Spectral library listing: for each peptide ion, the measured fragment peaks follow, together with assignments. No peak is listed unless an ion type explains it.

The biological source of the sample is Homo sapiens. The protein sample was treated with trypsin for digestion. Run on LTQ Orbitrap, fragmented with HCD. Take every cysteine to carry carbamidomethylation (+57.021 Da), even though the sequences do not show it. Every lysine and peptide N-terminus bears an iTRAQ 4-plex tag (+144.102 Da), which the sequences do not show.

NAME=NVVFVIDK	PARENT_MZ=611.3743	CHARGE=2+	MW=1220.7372
|Product m/z|Abundance|Ion|
|:---|:---|:---|
|120.0808|384|immonium F|
|145.1092|354|intact tag|
|231.1572|35|a1|
|259.1516|257|b1|
|274.1893|45|y1-NH3|
|291.2143|1000|y1|
|330.2248|80|a2|
|358.2200|254|b2|
|388.2317|35|y2-H2O|
|406.2411|174|y2|
|429.2933|91|a3|
|457.2884|250|b3|
|519.3256|221|y3|
|604.3583|118|b4|
|618.3943|165|y4|
|703.4268|60|b5|
|765.4617|218|y5|
|864.5306|59|y6|
//
Reliability: almost certain

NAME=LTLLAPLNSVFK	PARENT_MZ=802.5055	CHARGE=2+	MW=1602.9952
|Product m/z|Abundance|Ion|
|:---|:---|:---|
|120.0807|309|immonium F|
|145.1076|210|intact tag|
|183.1488|109|PL-CO internal|
|202.0813|53|NS internal|
|211.1436|102|PL internal|
|258.1931|95|b1|
|291.2149|507|y1|
|325.1868|72|PLN internal|
|341.2295|292|b2-H2O|
|359.2406|344|b2|
|438.2825|1000|y2|
|444.3301|381|a3|
|454.3141|273|b3-H2O|
|472.3247|574|b3|
|537.3514|113|y3|
|557.4146|110|a4|
|585.4086|430|b4|
|624.3825|126|y4|
|656.4471|431|b5|
|738.4227|97|y5|
|948.5616|177|y7|
//
Reliability: almost certain

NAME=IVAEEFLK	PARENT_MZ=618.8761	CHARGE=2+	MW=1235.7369
|Product m/z|Abundance|Ion|
|:---|:---|:---|
|120.0807|263|immonium F|
|145.1082|349|intact tag|
|230.1989|69|a1|
|258.1944|117|b1|
|291.2156|1000|y1|
|357.2612|94|b2|
|404.2995|430|y2|
|428.3009|114|b3|
|551.3688|281|y3|
|557.3423|135|b4|
|609.8702|52|p-H2O 2+|
|662.4006|44|y4-H2O|
|680.4115|211|y4|
|686.3857|187|b5|
|809.4527|90|y5|
|833.4528|43|b6|
|880.4969|120|y6|
|979.5550|90|y7|
//
Reliability: almost certain

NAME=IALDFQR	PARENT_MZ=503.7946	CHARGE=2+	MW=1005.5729
|Product m/z|Abundance|Ion|
|:---|:---|:---|
|120.0809|358|immonium F|
|145.1086|520|intact tag|
|158.0925|79|y1-NH3|
|175.1190|129|y1|
|230.1985|88|a1|
|258.1938|121|b1|
|329.2314|88|b2|
|414.3199|73|a3|
|442.3157|73|b3|
|450.2461|1000|y3|
|557.3425|496|b4|
|565.2731|132|y4|
|678.3572|118|y5|
|749.3941|649|y6|
//
Reliability: highly likely